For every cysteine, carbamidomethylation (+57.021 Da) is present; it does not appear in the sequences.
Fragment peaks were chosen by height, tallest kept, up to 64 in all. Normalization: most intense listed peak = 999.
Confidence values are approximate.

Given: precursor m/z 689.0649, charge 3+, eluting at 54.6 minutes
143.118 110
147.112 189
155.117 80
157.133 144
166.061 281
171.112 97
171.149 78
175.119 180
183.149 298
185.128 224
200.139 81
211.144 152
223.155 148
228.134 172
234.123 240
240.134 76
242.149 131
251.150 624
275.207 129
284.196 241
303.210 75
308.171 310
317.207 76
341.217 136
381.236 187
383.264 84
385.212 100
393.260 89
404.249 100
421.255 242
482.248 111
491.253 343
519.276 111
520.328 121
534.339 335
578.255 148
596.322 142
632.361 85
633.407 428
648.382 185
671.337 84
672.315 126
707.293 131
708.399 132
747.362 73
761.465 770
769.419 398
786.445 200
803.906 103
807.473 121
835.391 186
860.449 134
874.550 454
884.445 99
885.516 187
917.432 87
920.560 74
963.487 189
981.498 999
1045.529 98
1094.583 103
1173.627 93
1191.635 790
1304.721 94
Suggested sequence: IHGILVQLPLPDHIDEKK
Confidence: 0.99
Mass error: -0.1 ppm; Bond coverage: 16 of 17; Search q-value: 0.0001; Precursor neutral mass: 2064.173 Da; Residues the ladder does not order: I1-H2
Marked peaks:
- 981.50: y8
- 1191.64: y10
- 761.47: b7
- 251.15: b2
- 874.55: b8
- 633.41: b6
- 769.42: y6
- 491.25: y8(2+)
- 534.34: b5
- 308.17: b3
- 183.15: int. LP-CO
- 421.26: b4
- 284.20: int. GIL
- 963.49: y8-H2O
- 147.11: y1
- 381.24: b7(2+)
- 228.13: int. VQ
- 211.14: int. LP
- 223.16: a2
- 578.26: int. PDHID
- 596.32: y10(2+)
- 341.22: int. LVQ
- 242.15: int. QL
- 707.29: int. PDHIDE
- 275.21: y2
- 519.28: y4
- 482.25: y8-H2O(2+)
- 143.12: int. GI-CO
- 1094.58: y9
- 385.21: y6(2+)
- 404.25: y3
- 884.45: y7
- 171.11: int. GI
- 1304.72: y11
- 1173.63: y10-H2O
- 393.26: a4
- 632.36: y5
- 383.26: int. GILV
- 200.14: int. VQ-CO
- 317.21: b6(2+)

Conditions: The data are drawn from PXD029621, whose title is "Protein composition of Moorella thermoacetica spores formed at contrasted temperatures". The sample is from Moorella thermoacetica ATCC 39073. Experimental condition: strain: ATCC 39073; material: spores; treatment: sporulation at 55 °C; medium: meat liver agar; extract: total spore protein extract. Peptides were generated by digestion with trypsin. Spectra were acquired by HCD fragmentation; the instrument was Exactive Plus.